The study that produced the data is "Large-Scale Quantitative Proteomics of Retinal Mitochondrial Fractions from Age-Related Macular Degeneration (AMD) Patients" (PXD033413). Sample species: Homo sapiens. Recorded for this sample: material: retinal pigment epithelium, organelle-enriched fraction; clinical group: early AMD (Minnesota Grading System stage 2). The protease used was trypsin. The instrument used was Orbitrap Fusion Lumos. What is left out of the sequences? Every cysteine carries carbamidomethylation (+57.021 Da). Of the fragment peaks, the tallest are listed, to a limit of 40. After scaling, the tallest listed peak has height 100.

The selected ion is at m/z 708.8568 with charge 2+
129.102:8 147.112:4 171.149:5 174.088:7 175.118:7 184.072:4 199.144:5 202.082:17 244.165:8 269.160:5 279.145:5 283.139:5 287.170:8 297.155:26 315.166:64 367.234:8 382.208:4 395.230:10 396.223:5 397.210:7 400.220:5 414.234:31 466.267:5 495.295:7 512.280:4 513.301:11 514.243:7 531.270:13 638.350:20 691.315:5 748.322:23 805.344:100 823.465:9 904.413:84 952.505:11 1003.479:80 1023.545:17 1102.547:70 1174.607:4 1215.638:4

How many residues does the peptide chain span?
Peptide length = 13 residues.

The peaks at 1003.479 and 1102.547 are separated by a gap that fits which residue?
Gap of 99.068 observed, consistent with residue mass 99.068 for valine (V).

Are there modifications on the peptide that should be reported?
Nope.

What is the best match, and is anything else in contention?
NSIVVVGGCPVCR
Conf.: high
Lower-ranked matches: none close

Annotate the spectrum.
171.15: int(VV-28)
174.09: a2
175.12: y1
184.07: b2-18
199.14: int(VV)
202.08: b2
287.17: a3
297.16: b3-18
315.17: b3
396.22: b4-18
397.21: b4-17
414.23: b4
495.30: b5-18
513.30: b5
514.24: y4-17
531.27: y4
748.32: y6
805.34: y7
904.41: y8
1003.48: y9
1102.55: y10
1215.64: y11

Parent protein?
Membrane protein BRI3 (BRI3, O95415), residues 70 to 82.

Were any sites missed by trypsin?
No.

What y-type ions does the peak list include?
y1, y4, y6, y7, y8, y9, y10 and y11.